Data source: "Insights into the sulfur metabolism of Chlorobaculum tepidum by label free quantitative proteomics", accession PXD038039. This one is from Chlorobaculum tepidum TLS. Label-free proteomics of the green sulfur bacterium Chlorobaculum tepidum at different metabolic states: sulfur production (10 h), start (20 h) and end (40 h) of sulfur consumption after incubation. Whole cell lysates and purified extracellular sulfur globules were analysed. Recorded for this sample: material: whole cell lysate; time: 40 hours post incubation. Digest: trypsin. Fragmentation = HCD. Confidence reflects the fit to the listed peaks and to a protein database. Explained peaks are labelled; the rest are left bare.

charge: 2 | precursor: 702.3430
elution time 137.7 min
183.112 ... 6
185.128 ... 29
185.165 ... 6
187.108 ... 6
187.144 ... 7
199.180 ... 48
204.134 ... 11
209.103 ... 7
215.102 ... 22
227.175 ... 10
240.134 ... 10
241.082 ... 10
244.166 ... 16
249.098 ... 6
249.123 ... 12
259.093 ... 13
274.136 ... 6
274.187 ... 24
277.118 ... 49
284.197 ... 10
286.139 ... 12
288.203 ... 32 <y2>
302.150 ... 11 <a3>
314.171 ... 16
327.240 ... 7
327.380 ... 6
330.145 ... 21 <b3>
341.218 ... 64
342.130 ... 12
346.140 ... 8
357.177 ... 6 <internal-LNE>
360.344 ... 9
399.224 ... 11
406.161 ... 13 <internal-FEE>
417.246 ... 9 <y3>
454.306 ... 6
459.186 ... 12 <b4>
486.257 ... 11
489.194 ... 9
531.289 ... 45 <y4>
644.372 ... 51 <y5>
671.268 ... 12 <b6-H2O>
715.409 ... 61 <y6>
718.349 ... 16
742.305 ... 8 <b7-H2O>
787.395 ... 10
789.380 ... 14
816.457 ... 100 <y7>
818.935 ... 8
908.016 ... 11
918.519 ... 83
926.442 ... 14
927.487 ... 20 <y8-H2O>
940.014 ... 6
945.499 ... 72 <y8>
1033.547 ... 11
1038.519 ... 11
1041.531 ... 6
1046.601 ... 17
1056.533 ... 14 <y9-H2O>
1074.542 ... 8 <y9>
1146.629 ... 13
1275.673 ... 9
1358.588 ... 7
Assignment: [Gln->pyro-Glu]-QAFEETALNELR (0.99)
PTMs: cyclisation to pyroglutamate on the N-terminus | Monoisotopic mass: 1402.6729 Da | Share of listed intensity explained: 41% | Bond coverage: 8 of 11 | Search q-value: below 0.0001 | Source protein: Partitioning protein, ParB family (CT1851, Q8KBD7) | Protein's organism: Chlorobaculum tepidum | Measured neutral mass: 1402.671 Da | Residues whose order the peaks leave open: Q1-F3, L11-R12